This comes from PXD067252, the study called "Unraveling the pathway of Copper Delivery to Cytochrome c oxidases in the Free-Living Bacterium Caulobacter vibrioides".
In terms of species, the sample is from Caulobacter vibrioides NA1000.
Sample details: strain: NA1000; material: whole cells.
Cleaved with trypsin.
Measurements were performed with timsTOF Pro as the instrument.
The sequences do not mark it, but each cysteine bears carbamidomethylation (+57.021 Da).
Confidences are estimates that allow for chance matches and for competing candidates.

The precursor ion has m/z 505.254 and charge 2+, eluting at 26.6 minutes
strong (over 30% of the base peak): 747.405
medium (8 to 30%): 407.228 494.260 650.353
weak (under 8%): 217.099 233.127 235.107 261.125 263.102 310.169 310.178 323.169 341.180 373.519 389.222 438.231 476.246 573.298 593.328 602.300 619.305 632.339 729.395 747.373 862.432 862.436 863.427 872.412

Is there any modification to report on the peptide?
Negative.

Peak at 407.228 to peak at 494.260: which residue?
The interval measures 87.032 and matches serine (S), residue mass 87.032.

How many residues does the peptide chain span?
Number of residues: 9.

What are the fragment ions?
310.178 y2 +YK; 407.228 y3 +P; 494.260 y4 +S; 593.328 y5 +V; 650.353 y6 +G; 747.405 y7 +P; 862.432 y8 +D; 263.102 b2 +FD; 389.222 y3-H2O; 476.246 y4-H2O; 632.339 y6-H2O; 729.395 y7-H2O; 235.107 a2; 233.127 int PY-CO; 261.125 int PY; 341.180 int PGVS; 438.231 int PGVSP

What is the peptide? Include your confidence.
* FDPGVSPYK - 99%

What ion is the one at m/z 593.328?
The peak at m/z 593.328 is the ion y5, which here means the last 5 residues (VSPYK), charge 1+.

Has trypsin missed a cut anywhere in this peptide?
Count: 0.